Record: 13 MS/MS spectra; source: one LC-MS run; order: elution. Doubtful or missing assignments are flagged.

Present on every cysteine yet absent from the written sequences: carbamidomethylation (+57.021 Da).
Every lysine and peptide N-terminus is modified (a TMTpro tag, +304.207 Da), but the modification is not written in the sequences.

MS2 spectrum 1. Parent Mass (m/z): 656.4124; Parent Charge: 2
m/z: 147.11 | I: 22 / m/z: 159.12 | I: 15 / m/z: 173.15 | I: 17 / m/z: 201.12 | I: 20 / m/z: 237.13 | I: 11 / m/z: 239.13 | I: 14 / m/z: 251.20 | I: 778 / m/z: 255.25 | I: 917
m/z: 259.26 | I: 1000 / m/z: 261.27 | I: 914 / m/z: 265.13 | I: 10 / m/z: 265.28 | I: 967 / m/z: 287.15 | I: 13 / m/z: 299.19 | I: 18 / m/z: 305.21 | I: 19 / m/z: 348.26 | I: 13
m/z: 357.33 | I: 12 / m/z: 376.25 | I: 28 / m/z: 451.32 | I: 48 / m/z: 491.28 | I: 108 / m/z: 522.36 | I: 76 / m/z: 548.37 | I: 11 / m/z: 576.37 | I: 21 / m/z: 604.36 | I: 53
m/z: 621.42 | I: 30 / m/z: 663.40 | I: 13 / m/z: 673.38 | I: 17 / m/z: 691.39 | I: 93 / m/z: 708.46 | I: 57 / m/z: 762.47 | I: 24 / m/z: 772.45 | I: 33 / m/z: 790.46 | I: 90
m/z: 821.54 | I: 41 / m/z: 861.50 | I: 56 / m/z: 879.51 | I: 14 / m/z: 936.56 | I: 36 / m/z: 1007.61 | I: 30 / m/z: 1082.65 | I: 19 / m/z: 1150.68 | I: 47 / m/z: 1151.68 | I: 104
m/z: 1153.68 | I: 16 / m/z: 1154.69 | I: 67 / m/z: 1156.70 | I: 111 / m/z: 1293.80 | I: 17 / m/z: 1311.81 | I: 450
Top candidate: ADISVAK
Probability correct: 0.90
Runners-up: n/a
Modified residues: only the fixed ones
Calculated mass: 1310.8055 Da
Precursor error: +3.6 ppm
Measured neutral mass: 1310.810 Da
Specificity: one end was not made by the enzyme
Marked peaks: 305.21 [tag ion]; 348.26 [a(1)+]; 376.25 [b(1)+]; 451.32 [y(1)+]; 491.28 [b(2)+]; 522.36 [y(2)+]; 576.37 [a(3)+]; 604.36 [b(3)+]; 621.42 [y(3)+]; 663.40 [a(4)+]; 673.38 [b(4)-H2O+]; 691.39 [b(4)+]; 708.46 [y(4)+]; 762.47 [a(5)+]; 772.45 [b(5)-H2O+]; 790.46 [b(5)+]; 821.54 [y(5)+]; 861.50 [b(6)+]; 936.56 [y(6)+]; 1311.81 [precursor+]

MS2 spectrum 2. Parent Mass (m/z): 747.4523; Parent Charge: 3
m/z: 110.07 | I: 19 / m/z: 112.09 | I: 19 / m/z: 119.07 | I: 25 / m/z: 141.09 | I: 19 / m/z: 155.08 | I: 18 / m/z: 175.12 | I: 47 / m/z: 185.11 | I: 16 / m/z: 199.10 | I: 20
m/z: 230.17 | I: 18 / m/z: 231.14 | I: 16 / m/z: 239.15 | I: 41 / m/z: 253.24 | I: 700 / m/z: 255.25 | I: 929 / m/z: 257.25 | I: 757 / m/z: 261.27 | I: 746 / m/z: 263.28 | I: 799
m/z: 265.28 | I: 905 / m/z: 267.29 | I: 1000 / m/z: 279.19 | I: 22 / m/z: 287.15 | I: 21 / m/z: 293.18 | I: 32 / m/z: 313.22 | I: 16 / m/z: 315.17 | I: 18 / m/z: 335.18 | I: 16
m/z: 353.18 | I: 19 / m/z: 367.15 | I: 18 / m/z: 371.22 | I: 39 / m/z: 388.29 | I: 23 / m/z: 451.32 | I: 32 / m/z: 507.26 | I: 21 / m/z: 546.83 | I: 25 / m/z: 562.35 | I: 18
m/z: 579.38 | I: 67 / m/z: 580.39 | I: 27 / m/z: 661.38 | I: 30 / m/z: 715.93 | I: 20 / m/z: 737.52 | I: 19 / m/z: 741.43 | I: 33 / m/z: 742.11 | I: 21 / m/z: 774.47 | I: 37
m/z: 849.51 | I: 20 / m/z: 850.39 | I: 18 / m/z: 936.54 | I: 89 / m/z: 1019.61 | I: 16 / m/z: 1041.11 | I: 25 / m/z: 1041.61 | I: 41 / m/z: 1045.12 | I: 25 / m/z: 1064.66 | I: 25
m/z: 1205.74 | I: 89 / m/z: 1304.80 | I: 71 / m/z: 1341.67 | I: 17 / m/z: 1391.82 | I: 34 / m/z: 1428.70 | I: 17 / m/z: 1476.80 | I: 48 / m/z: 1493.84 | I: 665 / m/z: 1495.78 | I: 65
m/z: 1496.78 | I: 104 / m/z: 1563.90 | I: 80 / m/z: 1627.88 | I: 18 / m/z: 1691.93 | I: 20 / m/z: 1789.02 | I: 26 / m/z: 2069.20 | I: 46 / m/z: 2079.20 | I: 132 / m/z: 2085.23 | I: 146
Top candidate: KPEELVSGNVQK
Probability correct: 0.90
Runners-up: n/a
Modified residues: only the fixed ones
Calculated mass: 2239.3358 Da
Precursor error: -0.3 ppm
Measured neutral mass: 2239.335 Da
Specificity: one end was not made by the enzyme
Marked peaks: 451.32 [y(1)+]; 546.83 [b(4)++]; 562.35 [y(2)-NH3+]; 579.38 [y(2)+]; 715.93 [b(8)-H2O++]; 737.52 [b(1)+]; 849.51 [y(5)+]; 936.54 [y(6)+]; 1205.74 [b(5)+]; 1304.80 [b(6)+]; 1391.82 [b(7)+]

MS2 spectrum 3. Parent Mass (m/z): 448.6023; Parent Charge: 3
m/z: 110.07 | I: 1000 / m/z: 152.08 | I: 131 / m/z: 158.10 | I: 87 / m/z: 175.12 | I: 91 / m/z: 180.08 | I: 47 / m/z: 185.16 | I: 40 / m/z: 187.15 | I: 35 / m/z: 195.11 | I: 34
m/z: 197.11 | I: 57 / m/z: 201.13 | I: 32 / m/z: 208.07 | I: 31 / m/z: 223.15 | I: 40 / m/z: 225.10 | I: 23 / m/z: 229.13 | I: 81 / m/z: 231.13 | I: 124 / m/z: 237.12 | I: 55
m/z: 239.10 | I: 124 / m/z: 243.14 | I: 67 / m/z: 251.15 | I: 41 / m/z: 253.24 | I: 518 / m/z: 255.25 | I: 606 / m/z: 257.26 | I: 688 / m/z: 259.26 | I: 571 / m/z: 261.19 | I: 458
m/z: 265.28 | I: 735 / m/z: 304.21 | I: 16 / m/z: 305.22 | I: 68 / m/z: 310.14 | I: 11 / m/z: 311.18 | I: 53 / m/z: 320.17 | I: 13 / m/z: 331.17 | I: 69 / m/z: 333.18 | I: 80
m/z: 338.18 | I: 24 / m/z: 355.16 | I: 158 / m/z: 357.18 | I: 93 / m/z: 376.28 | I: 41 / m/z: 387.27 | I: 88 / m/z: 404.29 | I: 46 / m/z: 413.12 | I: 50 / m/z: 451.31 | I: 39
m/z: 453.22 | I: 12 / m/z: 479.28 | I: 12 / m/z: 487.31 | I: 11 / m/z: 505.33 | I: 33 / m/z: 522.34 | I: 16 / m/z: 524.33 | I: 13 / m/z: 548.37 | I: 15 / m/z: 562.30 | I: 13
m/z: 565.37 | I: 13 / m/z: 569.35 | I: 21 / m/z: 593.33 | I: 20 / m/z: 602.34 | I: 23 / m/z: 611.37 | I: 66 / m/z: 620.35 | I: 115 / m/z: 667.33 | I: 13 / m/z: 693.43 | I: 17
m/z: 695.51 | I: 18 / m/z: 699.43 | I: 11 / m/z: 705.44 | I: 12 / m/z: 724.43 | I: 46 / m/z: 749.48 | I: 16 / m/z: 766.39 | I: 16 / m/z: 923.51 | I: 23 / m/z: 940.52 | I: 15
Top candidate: VTDISHLVR
Probability correct: 0.70
Runners-up: another sequence or form (0.30)
Measured neutral mass: 1342.785 Da
Marked peaks: 110.07 [H immonium]; 175.12 [y(1)+]; 305.22 [tag ion]; 387.27 [y(3)+]; 404.29 [b(1)+]; 505.33 [b(2)+]; 524.33 [y(4)+]; 602.34 [b(3)-H2O+]; 611.37 [y(5)+]; 620.35 [b(3)+]; 724.43 [y(6)+]; 923.51 [y(8)-NH3+]; 940.52 [y(8)+]

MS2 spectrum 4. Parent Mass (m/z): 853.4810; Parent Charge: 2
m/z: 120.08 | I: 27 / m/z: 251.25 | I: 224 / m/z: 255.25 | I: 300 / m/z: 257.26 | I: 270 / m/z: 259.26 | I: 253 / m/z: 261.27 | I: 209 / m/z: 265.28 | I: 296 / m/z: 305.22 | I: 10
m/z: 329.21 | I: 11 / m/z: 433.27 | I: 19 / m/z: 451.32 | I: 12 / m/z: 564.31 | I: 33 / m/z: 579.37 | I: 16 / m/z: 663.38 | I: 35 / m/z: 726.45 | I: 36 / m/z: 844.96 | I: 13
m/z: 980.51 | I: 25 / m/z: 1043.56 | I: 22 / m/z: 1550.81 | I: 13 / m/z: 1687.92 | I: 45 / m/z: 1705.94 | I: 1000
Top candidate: QMVTTDFQK
Probability correct: 0.90
Runners-up: n/a
Modified residues: only the fixed ones
Calculated mass: 1704.9366 Da
Precursor error: +6.4 ppm
Measured neutral mass: 1704.947 Da
Specificity: one end was not made by the enzyme
Marked peaks: 120.08 [F immonium]; 433.27 [b(1)+]; 451.32 [y(1)+]; 564.31 [b(2)+]; 579.37 [y(2)+]; 663.38 [b(3)+]; 726.45 [y(3)+]; 844.96 [precursor-NH3++]; 980.51 [b(6)+]; 1043.56 [y(6)+]; 1705.94 [precursor+]

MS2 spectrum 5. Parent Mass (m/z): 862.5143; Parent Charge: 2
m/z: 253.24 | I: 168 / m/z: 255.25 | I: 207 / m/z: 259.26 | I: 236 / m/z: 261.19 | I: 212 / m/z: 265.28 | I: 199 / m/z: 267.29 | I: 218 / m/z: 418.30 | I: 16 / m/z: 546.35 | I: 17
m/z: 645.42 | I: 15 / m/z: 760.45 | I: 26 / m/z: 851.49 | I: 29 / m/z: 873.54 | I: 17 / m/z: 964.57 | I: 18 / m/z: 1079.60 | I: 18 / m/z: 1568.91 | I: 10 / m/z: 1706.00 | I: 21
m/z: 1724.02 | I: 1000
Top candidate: IQVDIGGGQTK
Probability correct: 0.90
Runners-up: n/a
Modified residues: only the fixed ones
Calculated mass: 1723.0125 Da
Precursor error: +0.9 ppm
Measured neutral mass: 1723.014 Da
Specificity: one end was not made by the enzyme
Marked peaks: 418.30 [b(1)+]; 546.35 [b(2)+]; 645.42 [b(3)+]; 760.45 [b(4)+]; 851.49 [y(6)+]; 873.54 [b(5)+]; 964.57 [y(7)+]; 1079.60 [y(8)+]; 1724.02 [precursor+]

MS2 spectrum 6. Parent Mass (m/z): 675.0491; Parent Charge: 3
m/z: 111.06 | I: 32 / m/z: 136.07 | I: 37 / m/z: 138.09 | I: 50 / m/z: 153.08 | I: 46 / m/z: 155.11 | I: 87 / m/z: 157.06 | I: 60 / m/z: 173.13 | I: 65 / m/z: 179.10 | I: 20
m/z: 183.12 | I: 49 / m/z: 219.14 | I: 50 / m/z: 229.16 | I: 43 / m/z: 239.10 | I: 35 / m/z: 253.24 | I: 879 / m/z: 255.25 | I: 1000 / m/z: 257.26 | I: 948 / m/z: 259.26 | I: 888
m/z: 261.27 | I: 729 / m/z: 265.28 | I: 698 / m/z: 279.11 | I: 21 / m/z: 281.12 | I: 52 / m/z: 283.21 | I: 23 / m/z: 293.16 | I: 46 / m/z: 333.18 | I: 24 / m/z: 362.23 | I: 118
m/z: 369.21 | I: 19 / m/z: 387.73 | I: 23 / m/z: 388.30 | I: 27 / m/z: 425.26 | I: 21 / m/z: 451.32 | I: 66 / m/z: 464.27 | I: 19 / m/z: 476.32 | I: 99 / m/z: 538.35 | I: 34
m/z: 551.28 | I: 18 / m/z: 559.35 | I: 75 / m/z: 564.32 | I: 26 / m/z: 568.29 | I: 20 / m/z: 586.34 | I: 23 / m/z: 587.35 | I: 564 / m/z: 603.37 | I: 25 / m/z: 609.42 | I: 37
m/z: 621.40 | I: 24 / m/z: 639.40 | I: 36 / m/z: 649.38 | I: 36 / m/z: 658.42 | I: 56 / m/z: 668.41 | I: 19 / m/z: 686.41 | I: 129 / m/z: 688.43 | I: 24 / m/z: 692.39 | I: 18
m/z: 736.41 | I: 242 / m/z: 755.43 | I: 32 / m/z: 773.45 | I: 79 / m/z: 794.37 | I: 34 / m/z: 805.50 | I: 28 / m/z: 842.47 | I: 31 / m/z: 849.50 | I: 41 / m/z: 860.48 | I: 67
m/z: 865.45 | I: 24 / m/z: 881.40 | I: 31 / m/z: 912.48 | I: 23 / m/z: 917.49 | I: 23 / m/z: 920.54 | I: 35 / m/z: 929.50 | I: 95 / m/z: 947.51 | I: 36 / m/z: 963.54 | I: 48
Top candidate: GPQVSSSLNLDT(-h2o)SK
Probability correct: 0.50
Runners-up: GPQVSSSLNLD(-h2o)TSK (0.35); another sequence or form (0.15)
The doubt is over which residue is modified.
Measured neutral mass: 2022.125 Da
Marked peaks (best match): 362.23 [b(1)+]; 425.26 [y(5)++]; 451.32 [y(1)+]; 538.35 [y(2)+]; 559.35 [a(3)+]; 587.35 [b(3)+]; 603.37 [y(3)-H2O+]; 621.40 [y(3)+]; 658.42 [a(4)+]; 668.41 [b(4)-H2O+]; 686.41 [b(4)+]; 736.41 [y(4)+]; 755.43 [b(5)-H2O+]; 773.45 [b(5)+]; 842.47 [b(6)-H2O+]; 849.50 [y(5)+]; 860.48 [b(6)+]; 929.50 [b(7)-H2O+]; 947.51 [b(7)+]; 963.54 [y(6)+]

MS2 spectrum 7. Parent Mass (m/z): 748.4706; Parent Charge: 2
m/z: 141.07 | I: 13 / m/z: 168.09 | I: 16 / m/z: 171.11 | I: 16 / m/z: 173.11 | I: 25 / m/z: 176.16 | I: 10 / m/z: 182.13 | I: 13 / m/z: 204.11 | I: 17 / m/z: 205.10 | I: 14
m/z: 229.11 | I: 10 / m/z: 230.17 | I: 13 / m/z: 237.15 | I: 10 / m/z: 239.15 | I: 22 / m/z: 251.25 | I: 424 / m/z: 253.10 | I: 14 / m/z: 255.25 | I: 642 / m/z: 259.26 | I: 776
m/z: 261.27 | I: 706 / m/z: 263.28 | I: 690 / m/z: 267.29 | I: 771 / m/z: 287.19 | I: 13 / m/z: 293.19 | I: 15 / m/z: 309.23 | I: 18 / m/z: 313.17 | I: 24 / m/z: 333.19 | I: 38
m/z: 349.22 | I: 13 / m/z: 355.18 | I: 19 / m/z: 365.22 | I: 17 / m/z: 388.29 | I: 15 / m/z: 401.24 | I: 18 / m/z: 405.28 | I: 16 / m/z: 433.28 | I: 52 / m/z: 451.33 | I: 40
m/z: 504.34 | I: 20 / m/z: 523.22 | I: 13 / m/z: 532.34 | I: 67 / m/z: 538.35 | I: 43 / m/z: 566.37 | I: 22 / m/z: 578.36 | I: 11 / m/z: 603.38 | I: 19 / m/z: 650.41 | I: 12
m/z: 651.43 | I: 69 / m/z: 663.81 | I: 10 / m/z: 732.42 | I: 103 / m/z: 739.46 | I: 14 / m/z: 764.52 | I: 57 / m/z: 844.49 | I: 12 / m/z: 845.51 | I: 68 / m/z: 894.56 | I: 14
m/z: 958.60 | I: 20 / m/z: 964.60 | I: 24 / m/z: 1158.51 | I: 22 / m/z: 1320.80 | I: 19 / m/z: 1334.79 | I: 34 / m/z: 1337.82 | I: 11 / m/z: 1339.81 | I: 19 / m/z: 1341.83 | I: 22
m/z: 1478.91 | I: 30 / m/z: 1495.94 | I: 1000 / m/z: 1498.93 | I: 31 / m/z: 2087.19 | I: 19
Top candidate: QVAEIISK
Probability correct: 0.90
Runners-up: n/a
Modified residues: only the fixed ones
Calculated mass: 1494.9267 Da
Precursor error: -0.0 ppm
Measured neutral mass: 1494.927 Da
Specificity: one end was not made by the enzyme
Marked peaks: 405.28 [a(1)+]; 433.28 [b(1)+]; 451.33 [y(1)+]; 504.34 [a(2)+]; 532.34 [b(2)+]; 538.35 [y(2)+]; 603.38 [b(3)+]; 651.43 [y(3)+]; 732.42 [b(4)+]; 739.46 [precursor-H2O++]; 764.52 [y(4)+]; 845.51 [b(5)+]; 958.60 [b(6)+]; 964.60 [y(6)+]; 1495.94 [precursor+]

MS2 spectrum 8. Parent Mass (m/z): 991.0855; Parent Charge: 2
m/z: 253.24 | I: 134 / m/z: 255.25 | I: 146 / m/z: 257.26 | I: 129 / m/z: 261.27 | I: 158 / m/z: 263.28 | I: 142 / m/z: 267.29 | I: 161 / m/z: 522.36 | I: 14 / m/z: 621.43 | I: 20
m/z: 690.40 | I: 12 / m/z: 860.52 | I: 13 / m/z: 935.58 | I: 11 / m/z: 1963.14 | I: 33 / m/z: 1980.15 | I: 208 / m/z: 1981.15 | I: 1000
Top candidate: GISQGLADNTVVAK
Probability correct: 0.90
Runners-up: n/a
Modified residues: only the fixed ones
Calculated mass: 1980.1501 Da
Precursor error: +3.2 ppm
Protein: threonine--tRNA ligase (Tars1, G3HIQ0)
Measured neutral mass: 1980.156 Da
Specificity: one end was not made by the enzyme
Marked peaks: 522.36 [y(2)+]; 621.43 [y(3)+]; 690.40 [b(4)+]; 860.52 [b(6)+]; 935.58 [y(6)+]; 1981.15 [precursor+]

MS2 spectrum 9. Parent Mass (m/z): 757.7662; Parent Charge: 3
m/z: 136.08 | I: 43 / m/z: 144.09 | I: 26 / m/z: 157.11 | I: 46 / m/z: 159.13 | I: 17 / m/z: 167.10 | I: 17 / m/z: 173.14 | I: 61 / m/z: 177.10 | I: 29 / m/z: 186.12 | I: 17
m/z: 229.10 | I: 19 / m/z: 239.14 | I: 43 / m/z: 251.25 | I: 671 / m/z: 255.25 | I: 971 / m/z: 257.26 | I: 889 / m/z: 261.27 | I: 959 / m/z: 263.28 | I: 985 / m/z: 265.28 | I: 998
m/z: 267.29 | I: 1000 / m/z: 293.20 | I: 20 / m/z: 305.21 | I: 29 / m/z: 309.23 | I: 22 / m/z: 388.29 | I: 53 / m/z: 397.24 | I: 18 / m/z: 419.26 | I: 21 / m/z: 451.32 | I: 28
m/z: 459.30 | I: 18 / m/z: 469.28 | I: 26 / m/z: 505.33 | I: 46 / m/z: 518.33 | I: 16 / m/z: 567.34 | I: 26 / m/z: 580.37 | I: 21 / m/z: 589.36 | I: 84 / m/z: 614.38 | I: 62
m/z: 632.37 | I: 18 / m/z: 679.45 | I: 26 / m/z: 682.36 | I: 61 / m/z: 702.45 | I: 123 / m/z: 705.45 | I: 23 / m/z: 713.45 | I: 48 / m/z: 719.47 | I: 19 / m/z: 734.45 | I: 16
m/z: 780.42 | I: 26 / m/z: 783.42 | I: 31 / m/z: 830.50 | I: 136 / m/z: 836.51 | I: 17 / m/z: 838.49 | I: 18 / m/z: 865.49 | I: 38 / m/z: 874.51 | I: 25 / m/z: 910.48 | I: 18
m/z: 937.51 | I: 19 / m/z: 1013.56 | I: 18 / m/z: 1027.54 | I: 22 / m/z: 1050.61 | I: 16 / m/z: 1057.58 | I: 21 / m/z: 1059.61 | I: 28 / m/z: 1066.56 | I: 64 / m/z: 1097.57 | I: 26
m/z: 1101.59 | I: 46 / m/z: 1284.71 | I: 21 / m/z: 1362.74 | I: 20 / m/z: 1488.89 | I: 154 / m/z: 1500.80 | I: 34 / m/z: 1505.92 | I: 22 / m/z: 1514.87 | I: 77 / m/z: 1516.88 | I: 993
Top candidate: NVALQPSTVSQEVYK
Probability correct: 0.90
Runners-up: n/a
Modified residues: only the fixed ones
Calculated mass: 2270.2767 Da
Precursor error: +0.0 ppm
Protein: Endoglin (Eng, A0A8C2MBV1)
Measured neutral mass: 2270.277 Da
Specificity: one end was not made by the enzyme
Marked peaks: 136.08 [Y immonium]; 305.21 [tag ion]; 419.26 [b(1)+]; 451.32 [y(1)+]; 518.33 [b(2)+]; 589.36 [b(3)+]; 614.38 [y(2)+]; 702.45 [b(4)+]; 713.45 [y(3)+]; 830.50 [b(5)+]; 1057.58 [y(6)+]; 1284.71 [b(10)-NH3+]

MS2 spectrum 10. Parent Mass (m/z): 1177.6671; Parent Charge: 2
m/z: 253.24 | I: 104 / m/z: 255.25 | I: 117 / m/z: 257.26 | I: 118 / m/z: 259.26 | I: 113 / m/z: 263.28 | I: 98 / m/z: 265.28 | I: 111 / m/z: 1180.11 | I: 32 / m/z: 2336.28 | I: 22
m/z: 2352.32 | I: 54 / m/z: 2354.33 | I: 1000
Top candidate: TPDLSIQLSSTDLEVK
Probability correct: 0.40
Runners-up: another sequence or form (0.60)
Measured neutral mass: 2353.320 Da
Marked peaks: 2354.33 [precursor+]

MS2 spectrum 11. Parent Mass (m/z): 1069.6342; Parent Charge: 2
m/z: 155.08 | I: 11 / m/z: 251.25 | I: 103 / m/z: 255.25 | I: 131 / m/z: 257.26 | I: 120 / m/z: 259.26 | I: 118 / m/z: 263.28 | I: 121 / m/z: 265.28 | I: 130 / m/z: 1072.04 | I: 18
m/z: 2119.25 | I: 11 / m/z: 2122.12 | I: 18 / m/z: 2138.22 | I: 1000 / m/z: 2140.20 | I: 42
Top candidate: SISIIDTPGILSGEK
Probability correct: 0.60
Runners-up: another sequence or form (0.40)
Measured neutral mass: 2137.254 Da
Marked peaks: none

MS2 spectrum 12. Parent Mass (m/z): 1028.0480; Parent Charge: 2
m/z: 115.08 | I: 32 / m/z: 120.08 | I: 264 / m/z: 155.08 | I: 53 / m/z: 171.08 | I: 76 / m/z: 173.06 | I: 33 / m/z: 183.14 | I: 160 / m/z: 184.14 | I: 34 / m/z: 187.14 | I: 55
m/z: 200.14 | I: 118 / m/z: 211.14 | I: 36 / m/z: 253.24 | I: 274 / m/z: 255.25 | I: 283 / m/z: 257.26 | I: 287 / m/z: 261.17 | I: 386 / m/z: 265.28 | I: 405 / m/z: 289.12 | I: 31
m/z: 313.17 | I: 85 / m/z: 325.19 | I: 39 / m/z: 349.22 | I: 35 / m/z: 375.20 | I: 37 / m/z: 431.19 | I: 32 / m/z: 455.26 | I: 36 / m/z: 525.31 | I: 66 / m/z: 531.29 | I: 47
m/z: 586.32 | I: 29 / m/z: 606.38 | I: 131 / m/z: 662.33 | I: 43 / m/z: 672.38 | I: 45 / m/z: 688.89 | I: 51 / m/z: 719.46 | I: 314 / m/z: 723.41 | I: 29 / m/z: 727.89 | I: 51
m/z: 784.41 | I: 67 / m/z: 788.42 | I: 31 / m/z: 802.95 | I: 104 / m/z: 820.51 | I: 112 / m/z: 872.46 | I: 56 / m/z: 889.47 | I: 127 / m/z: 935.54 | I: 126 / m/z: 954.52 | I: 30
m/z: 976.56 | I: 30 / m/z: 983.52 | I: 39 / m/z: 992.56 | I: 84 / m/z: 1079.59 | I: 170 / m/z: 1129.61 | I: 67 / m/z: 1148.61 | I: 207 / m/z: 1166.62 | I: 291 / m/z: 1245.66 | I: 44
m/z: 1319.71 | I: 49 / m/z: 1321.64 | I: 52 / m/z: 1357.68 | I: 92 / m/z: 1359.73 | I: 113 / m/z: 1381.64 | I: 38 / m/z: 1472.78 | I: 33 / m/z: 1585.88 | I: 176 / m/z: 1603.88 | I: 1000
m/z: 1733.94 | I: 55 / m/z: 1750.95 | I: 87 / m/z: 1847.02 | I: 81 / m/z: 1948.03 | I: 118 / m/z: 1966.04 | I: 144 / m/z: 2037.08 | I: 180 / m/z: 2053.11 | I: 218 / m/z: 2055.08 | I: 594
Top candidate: STLITDGSSPINLFNTA
Probability correct: 0.99
Runners-up: n/a
Modified residues: only the fixed ones
Calculated mass: 2054.0856 Da
Precursor error: -2.0 ppm
Measured neutral mass: 2054.081 Da
Specificity: one end was not made by the enzyme
Marked peaks: 120.08 [F immonium]; 325.19 [internal PIN]; 375.20 [internal NLF]; 606.38 [b(3)+]; 719.46 [b(4)+]; 820.51 [b(5)+]; 889.47 [y(8)+]; 935.54 [b(6)+]; 992.56 [b(7)+]; 1079.59 [b(8)+]; 1148.61 [b(9)-H2O+]; 1166.62 [b(9)+]; 1245.66 [b(10)-H2O+]; 1472.78 [b(12)-H2O+]; 1585.88 [b(13)-H2O+]; 1603.88 [b(13)+]; 1733.94 [b(14)-NH3+]; 1750.95 [b(14)+]; 1948.03 [b(16)-H2O+]; 1966.04 [b(16)+]; 2055.08 [precursor+]

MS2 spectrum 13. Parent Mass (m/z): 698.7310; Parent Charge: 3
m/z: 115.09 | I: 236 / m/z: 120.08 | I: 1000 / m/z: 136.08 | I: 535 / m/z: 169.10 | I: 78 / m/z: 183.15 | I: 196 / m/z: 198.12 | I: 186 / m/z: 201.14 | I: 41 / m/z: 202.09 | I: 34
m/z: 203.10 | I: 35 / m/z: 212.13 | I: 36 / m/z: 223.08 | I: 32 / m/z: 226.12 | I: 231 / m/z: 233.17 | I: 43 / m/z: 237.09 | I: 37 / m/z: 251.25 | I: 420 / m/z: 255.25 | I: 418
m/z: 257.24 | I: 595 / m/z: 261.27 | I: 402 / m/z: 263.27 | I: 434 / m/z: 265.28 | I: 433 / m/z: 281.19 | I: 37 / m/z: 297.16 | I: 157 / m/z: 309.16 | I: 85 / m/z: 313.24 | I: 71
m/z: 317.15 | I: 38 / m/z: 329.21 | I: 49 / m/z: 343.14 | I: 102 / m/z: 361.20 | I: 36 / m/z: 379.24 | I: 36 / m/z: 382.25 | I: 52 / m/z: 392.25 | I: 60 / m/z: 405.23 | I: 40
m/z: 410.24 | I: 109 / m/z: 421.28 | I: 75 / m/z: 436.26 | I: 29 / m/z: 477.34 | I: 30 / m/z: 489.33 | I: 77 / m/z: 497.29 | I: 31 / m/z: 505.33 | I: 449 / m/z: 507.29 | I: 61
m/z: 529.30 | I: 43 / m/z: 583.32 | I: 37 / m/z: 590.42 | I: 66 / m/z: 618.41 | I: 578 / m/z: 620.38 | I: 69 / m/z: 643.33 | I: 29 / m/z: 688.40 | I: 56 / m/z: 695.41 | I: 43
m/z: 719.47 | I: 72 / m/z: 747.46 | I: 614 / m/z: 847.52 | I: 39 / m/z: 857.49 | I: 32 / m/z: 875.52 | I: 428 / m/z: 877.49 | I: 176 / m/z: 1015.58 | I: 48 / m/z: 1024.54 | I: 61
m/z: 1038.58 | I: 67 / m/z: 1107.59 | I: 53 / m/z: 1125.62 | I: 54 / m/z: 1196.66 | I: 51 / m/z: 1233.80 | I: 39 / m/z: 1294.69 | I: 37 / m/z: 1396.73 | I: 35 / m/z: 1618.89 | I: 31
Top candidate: SLIEQYSAPLPQAIFL
Probability correct: 0.99
Runners-up: n/a
Modified residues: only the fixed ones
Calculated mass: 2093.1733 Da
Precursor error: -1.0 ppm
Measured neutral mass: 2093.171 Da
Specificity: one end was not made by the enzyme
Marked peaks: 120.08 [F immonium]; 136.08 [Y immonium]; 198.12 [internal PQ-CO]; 226.12 [internal PQ]; 297.16 [internal PQA]; 379.24 [internal APLP]; 392.25 [b(1)+]; 410.24 [internal LPQA]; 436.26 [internal PLPQ]; 477.34 [a(2)+]; 505.33 [b(2)+]; 507.29 [internal PLPQA]; 590.42 [a(3)+]; 618.41 [b(3)+]; 620.38 [internal PLPQAI]; 688.40 [y(6)+]; 719.47 [a(4)+]; 747.46 [b(4)+]; 847.52 [a(5)+]; 875.52 [b(5)+]; 1038.58 [b(6)+]; 1107.59 [b(7)-H2O+]; 1125.62 [b(7)+]; 1196.66 [b(8)+]

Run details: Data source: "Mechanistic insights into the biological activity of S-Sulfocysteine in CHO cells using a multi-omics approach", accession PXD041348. The specimen is from Cricetulus griseus. The protease here was trypsin. Data were collected on timsTOF Pro.